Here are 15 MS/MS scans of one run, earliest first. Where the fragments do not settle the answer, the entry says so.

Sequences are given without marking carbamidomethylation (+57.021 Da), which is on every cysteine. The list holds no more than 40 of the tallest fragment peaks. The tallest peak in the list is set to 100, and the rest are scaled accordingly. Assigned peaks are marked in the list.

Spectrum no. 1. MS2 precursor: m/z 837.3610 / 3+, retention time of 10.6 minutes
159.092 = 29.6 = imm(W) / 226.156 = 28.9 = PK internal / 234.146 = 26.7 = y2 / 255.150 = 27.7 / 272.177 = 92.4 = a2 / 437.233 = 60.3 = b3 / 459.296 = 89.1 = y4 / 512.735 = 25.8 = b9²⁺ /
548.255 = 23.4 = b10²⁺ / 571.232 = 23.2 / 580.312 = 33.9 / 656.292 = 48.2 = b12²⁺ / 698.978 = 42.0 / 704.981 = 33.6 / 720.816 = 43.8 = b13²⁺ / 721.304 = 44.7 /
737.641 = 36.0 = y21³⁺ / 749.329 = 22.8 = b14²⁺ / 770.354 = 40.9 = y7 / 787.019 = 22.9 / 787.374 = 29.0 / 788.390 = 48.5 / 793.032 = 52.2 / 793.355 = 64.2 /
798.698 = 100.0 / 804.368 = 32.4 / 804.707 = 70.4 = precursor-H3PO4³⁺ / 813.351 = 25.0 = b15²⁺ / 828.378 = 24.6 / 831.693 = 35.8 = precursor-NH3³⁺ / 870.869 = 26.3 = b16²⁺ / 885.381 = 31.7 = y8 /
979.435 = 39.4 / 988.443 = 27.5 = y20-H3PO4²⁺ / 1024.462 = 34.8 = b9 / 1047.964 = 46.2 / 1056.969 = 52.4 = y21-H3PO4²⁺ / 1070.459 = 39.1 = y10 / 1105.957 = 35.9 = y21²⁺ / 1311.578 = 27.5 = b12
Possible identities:
1. WLHSGRGDDASEEGQN[Deamidated]GSS[Phospho]PKSK, strong
Chemical formula: C99H153N32O43P | Theoretical neutral mass: 2509.0507 Da | Share of listed intensity explained: 59% | Neutral mass: 2509.061 Da | Order taken from the database: W1-L2, S4-D9, S11-E12, G17-S19, P20-K21, S22-K23

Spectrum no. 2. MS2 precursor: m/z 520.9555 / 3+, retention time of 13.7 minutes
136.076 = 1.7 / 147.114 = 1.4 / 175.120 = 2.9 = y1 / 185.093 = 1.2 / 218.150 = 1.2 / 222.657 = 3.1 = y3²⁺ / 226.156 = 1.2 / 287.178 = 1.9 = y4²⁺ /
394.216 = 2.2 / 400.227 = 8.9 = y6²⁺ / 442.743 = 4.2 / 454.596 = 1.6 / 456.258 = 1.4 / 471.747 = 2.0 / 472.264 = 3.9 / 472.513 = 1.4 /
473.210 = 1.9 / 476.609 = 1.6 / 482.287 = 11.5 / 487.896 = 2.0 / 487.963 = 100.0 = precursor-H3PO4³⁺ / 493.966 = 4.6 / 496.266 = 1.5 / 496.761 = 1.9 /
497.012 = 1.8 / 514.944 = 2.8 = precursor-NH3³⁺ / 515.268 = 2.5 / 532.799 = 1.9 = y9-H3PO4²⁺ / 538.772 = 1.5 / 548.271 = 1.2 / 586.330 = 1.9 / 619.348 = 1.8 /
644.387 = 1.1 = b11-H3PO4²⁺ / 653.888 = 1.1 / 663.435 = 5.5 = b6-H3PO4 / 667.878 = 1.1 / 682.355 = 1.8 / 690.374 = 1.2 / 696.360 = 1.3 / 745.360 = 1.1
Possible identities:
1. KLRPVS[Phospho]PEEIRR at M+1, weak
Neutral mass: 1559.845 Da (M+1 peak)

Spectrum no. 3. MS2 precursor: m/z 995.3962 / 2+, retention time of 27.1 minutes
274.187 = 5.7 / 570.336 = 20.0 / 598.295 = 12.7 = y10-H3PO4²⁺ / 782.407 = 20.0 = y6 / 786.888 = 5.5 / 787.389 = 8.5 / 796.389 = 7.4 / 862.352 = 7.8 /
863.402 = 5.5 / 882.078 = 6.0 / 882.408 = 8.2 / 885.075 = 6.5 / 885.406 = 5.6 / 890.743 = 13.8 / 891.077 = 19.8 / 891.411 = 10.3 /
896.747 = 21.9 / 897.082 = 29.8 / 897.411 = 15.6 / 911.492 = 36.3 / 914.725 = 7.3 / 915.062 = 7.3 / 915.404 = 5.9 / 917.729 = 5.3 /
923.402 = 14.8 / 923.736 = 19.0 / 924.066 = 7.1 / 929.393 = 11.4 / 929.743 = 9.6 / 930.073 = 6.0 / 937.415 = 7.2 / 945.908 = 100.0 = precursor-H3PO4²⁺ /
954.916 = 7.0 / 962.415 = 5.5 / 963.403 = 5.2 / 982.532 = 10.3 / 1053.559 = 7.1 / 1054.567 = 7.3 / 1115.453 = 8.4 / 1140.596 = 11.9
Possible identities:
1. FCSEGDCAIS[Phospho]PPRCPR at M+1, weak
Neutral mass: 1988.778 Da (M+1 peak)

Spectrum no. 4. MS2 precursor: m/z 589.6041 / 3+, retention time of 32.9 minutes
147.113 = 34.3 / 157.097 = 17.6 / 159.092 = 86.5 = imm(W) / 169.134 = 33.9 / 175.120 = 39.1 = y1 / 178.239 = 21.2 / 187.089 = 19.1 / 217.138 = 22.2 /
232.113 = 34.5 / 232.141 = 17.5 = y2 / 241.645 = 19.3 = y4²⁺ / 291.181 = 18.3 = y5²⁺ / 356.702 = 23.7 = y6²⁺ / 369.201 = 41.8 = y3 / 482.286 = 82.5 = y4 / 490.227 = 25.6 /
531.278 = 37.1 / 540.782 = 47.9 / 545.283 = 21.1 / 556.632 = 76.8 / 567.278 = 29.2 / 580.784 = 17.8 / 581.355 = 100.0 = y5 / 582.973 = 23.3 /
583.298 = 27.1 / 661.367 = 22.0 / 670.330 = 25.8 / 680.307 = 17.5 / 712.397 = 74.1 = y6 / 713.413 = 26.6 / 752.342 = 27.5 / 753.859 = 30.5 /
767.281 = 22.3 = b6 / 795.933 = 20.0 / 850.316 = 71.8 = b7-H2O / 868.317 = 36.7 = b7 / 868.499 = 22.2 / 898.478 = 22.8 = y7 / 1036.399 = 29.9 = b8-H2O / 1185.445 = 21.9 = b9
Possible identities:
1. RNS[Phospho]AEETWMVIHGR at M+1, strong
Chemical formula: C71H113N24O25PS | Theoretical neutral mass: 1764.7767 Da | Share of listed intensity explained: 51% | Neutral mass: 1765.790 Da (M+1 peak) | Order taken from the database: R1-E6

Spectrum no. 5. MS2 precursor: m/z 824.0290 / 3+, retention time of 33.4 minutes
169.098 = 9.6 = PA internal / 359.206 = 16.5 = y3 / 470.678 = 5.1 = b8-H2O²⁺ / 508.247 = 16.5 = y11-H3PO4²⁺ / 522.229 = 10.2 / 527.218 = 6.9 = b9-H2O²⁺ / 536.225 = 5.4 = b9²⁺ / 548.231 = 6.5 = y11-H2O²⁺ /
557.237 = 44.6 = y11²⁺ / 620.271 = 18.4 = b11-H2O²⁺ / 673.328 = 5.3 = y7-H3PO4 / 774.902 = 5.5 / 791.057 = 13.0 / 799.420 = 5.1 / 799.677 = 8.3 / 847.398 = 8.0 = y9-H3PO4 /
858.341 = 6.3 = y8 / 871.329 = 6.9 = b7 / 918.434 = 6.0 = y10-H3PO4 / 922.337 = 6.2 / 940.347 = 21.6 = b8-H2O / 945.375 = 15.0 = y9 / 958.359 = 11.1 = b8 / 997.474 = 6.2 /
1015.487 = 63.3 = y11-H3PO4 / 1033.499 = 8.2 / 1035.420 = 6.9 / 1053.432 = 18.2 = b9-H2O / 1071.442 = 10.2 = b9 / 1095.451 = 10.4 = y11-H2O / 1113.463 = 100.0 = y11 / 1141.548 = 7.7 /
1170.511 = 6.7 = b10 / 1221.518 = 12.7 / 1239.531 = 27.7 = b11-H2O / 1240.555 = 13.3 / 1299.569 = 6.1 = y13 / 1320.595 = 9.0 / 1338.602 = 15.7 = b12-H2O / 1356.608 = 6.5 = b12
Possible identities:
1. ETRTS[Phospho]SESIVSVPASSTSGS[Phospho]PSR at M+1, very weak
2. ETRTSS[Phospho]ESIVSVPASSTSGS[Phospho]PSR at M+1, very weak
3. ET[Phospho]RTSSESIVSVPASSTSGS[Phospho]PSR at M+1, very weak
4. ETRT[Phospho]SSESIVSVPASSTSGS[Phospho]PSR at M+1, very weak
The fragments leave the site open.
Neutral mass: 2469.065 Da (M+1 peak)

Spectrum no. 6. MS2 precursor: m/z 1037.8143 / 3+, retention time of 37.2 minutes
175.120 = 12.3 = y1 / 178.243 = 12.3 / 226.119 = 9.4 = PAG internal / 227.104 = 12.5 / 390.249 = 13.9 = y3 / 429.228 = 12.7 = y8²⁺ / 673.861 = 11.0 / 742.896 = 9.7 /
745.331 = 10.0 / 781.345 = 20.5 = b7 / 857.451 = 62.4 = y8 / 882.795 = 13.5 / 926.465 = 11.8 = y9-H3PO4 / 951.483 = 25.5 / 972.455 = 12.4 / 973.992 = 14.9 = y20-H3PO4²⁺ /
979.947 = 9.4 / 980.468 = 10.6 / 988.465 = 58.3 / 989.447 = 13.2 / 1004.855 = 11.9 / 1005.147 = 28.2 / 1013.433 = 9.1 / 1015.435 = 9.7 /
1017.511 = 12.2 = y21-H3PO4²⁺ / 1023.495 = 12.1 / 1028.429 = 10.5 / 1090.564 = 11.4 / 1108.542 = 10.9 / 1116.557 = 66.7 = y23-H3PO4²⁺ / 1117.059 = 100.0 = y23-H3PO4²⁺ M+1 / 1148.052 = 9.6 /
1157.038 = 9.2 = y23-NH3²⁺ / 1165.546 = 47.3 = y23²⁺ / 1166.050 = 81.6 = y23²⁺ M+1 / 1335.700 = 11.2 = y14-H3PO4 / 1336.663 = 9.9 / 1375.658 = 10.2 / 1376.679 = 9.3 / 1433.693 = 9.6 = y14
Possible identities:
1. TSTYDNVPTSPQSQGNPAGALS[Phospho]PPASDSKR at M+1, strong
Chemical formula: C126H201N38O52P | Theoretical neutral mass: 3109.3990 Da | Share of listed intensity explained: 59% | Neutral mass: 3110.421 Da (M+1 peak) | Order taken from the database: T1-V7, P8-N16, P17-S22, P23-D27, S28-K29

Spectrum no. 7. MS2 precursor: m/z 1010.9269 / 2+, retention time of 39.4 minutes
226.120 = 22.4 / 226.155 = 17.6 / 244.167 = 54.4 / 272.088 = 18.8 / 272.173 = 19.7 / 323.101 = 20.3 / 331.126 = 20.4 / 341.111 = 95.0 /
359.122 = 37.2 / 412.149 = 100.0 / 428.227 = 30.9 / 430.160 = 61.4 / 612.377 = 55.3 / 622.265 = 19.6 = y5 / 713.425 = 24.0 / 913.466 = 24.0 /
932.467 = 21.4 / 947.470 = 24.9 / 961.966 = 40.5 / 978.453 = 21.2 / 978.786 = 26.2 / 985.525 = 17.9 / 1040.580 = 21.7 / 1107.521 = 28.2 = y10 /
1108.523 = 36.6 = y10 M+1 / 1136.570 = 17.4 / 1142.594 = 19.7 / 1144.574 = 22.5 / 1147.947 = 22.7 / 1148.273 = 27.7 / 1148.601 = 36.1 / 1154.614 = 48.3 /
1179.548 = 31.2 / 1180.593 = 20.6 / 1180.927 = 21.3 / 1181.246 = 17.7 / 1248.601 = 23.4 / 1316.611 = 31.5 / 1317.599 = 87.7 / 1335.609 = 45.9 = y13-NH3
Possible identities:
1. ESQGS[Phospho]VSSAGSLDLSEACR at M+1, very weak
2. ESQGSVS[Phospho]SAGSLDLSEACR at M+1, very weak
3. ES[Phospho]QGSVSSAGSLDLSEACR at M+1, very weak
The fragments leave the site open.
Neutral mass: 2019.839 Da (M+1 peak)

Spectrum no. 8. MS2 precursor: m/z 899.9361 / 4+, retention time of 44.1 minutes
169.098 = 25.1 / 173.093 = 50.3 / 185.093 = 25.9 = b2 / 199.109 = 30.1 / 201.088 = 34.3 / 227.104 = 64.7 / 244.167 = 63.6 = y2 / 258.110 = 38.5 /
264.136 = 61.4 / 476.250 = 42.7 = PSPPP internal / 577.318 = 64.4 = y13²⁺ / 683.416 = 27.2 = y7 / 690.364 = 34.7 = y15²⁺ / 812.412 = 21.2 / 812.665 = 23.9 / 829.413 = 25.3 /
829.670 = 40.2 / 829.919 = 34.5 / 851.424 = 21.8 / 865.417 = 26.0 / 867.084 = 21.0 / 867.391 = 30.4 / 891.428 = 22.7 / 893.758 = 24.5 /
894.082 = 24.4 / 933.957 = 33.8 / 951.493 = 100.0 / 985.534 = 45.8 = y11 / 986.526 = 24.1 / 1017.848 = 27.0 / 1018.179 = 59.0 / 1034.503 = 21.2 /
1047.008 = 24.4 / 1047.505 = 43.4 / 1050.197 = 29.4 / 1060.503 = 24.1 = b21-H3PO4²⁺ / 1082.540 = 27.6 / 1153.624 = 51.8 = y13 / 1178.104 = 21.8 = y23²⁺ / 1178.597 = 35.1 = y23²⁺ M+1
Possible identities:
1. SPSPPPDGS[Phospho]PAATPEIRVN[Deamidated]HEPEPASGASPGATIPK, weak
Neutral mass: 3595.715 Da

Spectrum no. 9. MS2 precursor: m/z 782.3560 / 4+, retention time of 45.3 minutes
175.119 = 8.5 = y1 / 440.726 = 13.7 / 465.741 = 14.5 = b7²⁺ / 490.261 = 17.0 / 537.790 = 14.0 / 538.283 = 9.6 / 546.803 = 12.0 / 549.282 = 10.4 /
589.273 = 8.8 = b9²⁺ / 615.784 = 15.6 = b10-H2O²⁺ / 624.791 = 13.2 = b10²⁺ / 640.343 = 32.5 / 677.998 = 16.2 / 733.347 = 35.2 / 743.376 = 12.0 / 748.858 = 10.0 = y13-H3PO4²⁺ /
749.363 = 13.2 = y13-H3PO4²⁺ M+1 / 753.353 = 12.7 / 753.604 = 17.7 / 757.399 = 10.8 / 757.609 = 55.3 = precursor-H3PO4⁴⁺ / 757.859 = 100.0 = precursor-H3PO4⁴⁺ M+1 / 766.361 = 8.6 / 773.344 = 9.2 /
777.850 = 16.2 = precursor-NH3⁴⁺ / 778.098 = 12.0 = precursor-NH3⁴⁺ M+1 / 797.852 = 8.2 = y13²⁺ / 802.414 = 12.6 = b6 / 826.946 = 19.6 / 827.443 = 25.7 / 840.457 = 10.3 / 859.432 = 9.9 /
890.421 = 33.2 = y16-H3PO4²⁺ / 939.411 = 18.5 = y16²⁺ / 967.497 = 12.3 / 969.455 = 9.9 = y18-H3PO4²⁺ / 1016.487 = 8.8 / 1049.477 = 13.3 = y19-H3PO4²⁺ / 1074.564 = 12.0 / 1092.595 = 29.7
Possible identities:
1. RPWPQHQCSAPADLGYEGRVDS[Phospho]FTDR at M+1, weak
2. RPWPQHQCSAPADLGYEGRVDSFT[Phospho]DR at M+1, very weak
The fragments leave the site open.
Neutral mass: 3125.395 Da (M+1 peak)

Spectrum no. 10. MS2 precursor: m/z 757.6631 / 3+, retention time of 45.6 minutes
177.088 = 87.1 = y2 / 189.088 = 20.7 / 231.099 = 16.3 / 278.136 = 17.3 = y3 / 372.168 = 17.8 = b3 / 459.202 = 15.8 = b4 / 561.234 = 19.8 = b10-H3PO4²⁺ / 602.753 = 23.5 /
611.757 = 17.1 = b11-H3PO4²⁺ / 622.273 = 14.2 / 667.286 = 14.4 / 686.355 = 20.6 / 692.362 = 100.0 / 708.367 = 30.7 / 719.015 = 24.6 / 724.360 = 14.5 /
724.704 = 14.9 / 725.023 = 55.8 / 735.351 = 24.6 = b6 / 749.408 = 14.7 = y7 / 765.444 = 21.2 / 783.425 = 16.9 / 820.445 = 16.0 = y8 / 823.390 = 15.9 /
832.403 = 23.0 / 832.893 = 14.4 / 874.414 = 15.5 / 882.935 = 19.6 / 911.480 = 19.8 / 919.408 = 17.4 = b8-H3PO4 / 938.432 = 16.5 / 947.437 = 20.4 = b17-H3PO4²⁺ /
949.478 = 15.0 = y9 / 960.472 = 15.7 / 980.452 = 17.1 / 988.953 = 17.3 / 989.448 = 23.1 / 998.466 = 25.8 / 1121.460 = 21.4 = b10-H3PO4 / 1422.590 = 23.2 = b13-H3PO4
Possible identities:
1. FSHSYLS[Phospho]DSDTEAKLTETSA at M+2, weak
2. FSHSYLSDS[Phospho]DTEAKLTETSA at M+2, weak
The fragments leave the site open.
Neutral mass: 2269.967 Da (M+2 peak)

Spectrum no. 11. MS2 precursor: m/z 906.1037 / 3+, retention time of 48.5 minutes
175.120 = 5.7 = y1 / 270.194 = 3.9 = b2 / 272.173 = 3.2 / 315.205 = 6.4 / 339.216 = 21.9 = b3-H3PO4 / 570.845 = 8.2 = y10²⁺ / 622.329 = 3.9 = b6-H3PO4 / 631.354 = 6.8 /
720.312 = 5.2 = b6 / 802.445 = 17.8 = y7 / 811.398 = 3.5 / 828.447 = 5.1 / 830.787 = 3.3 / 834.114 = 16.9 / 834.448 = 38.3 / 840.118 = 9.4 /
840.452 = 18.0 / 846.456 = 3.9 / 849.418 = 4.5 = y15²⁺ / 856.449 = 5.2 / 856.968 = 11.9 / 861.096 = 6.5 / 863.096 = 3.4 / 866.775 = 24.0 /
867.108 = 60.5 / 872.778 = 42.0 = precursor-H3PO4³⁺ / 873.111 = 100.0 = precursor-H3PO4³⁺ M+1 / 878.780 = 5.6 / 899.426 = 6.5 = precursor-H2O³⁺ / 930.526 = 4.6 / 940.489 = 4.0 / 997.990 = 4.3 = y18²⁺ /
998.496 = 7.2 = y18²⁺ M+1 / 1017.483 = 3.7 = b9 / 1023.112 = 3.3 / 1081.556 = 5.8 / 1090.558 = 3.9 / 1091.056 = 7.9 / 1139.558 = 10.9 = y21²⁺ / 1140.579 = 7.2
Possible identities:
1. RIS[Phospho]PADTPVSESSS[Phospho]PLKSEVLAQR at M+2, weak
2. RIS[Phospho]PADTPVSES[Phospho]SSPLKSEVLAQR at M+2, very weak
3. RIS[Phospho]PADTPVSESS[Phospho]SPLKSEVLAQR at M+2, very weak
4. RIS[Phospho]PADTPVS[Phospho]ESSSPLKSEVLAQR at M+2, very weak
The fragments leave the site open.
Neutral mass: 2715.289 Da (M+2 peak)

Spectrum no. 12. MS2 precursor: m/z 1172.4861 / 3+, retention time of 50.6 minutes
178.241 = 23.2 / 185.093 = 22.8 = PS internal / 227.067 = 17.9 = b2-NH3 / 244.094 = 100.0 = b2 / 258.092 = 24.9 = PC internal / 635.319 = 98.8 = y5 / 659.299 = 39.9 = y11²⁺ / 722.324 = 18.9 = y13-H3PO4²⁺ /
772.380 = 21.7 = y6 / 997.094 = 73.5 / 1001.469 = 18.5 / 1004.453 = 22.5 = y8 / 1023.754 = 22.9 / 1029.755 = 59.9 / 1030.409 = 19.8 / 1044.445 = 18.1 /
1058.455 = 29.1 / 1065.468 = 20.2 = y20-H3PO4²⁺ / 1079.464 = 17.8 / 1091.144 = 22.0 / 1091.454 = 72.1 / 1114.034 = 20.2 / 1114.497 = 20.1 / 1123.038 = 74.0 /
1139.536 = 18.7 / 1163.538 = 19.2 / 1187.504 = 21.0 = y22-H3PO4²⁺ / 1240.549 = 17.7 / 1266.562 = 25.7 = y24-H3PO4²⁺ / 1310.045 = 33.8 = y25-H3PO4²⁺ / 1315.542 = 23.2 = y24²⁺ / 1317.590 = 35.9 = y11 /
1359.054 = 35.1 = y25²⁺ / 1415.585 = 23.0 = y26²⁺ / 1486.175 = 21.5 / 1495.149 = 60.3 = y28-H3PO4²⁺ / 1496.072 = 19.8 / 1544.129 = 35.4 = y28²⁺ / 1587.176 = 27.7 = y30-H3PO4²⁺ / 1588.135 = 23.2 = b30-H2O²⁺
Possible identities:
1. DQPSPCLSSAEDSGVEEGQGS[Phospho]PSEMTHPSEFR at M+1, strong
Chemical formula: C139H213N40O61PS2 | Theoretical neutral mass: 3513.3974 Da | Share of listed intensity explained: 55% | Neutral mass: 3514.436 Da (M+1 peak) | Order taken from the database: D1-Q2, P3-S4, P5-C6, S9-S21, P22-E24, M25-T26, P28-R32

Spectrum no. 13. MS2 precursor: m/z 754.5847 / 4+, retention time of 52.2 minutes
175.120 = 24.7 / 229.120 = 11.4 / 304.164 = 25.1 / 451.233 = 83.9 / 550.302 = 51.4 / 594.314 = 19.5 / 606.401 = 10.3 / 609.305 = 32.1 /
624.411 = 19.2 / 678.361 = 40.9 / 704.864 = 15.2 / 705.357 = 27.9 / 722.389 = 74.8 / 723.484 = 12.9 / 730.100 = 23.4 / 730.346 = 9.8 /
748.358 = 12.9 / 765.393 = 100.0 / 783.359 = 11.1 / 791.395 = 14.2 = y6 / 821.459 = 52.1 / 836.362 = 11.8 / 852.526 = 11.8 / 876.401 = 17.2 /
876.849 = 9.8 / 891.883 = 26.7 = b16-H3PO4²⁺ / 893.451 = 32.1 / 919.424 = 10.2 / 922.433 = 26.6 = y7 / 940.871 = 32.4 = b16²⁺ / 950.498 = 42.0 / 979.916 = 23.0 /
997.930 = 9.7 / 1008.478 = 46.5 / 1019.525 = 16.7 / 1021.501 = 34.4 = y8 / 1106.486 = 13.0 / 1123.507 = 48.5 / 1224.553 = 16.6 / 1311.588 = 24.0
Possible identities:
1. SRSLS[Phospho]PGRS[Phospho]PSSYDNEIVMMNHVYK at M+1, very weak
2. S[Phospho]RSLS[Phospho]PGRSPSSYDNEIVMMNHVYK at M+1, very weak
The fragments leave the site open.
Neutral mass: 3014.310 Da (M+1 peak)

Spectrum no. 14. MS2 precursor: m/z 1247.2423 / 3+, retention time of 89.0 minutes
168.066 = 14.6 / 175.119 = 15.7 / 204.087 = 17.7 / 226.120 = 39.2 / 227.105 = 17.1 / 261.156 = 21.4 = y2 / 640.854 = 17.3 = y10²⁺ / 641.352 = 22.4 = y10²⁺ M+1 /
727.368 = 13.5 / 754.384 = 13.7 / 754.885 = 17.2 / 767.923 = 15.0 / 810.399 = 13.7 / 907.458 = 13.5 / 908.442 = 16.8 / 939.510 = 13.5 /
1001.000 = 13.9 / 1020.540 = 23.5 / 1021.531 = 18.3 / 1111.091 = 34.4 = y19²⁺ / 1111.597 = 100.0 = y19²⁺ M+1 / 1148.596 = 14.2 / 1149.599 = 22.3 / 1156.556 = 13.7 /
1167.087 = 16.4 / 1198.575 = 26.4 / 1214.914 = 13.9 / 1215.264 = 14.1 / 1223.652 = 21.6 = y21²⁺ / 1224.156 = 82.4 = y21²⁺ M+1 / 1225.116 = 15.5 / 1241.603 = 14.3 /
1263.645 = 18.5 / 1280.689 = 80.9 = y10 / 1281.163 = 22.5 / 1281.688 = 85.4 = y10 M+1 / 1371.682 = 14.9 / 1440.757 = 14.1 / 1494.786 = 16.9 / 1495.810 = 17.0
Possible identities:
1. QSSM[Oxidation]DS[Phospho]EGNFNPQPVDTSNITIPEKLEYFINK at M+1, very weak
2. QSS[Phospho]M[Oxidation]DSEGNFNPQPVDTSNITIPEKLEYFINK at M+1, very weak
3. QS[Phospho]SM[Oxidation]DSEGNFNPQPVDTSNITIPEKLEYFINK at M+1, very weak
4. QS[Phospho]SM[Oxidation]DSEGNFNPQPVDTSN[Deamidated]ITIPEKLEYFINK, very weak
Neutral mass: 3738.705 Da (M+1 peak)

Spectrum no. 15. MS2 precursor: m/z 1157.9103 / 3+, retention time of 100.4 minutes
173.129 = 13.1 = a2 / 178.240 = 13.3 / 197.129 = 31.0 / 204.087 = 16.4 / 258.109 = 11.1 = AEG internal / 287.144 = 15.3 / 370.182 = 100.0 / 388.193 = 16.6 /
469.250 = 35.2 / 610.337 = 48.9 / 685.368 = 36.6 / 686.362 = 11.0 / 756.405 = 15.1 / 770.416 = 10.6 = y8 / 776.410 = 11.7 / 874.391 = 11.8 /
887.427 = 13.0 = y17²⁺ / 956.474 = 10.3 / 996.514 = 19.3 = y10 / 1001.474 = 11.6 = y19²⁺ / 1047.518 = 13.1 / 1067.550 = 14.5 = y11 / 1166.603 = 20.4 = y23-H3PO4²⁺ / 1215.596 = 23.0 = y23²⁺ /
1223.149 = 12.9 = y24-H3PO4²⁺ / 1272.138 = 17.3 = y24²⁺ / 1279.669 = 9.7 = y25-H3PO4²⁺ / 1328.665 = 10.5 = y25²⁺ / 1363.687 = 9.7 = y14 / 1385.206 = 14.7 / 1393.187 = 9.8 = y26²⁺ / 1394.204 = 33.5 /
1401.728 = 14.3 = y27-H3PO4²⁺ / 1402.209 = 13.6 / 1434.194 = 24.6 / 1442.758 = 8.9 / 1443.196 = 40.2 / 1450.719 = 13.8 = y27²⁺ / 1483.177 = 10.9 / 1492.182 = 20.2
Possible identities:
1. SLEQLDELITDLVIDSRS[Phospho]PAQAPEPAAEGLGR at M+1, moderate
2. SLEQLDELITDLVIDS[Phospho]RSPAQAPEPAAEGLGR at M+1, very weak
The fragments leave the site open.
Neutral mass: 3470.709 Da (M+1 peak)

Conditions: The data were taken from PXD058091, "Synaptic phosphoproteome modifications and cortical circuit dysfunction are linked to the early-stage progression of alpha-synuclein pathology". The specimen is from Mus musculus. The sample: strain: C57; material: sensorimotor cortex homogenate; treatment: alpha-synuclein preformed fibrils; time: 3 months post-injection; extract: phosphopeptide enrichment (PolyMAC). Digestion was done with trypsin. Precursors were fragmented using HCD; instrument: Orbitrap Fusion Lumos.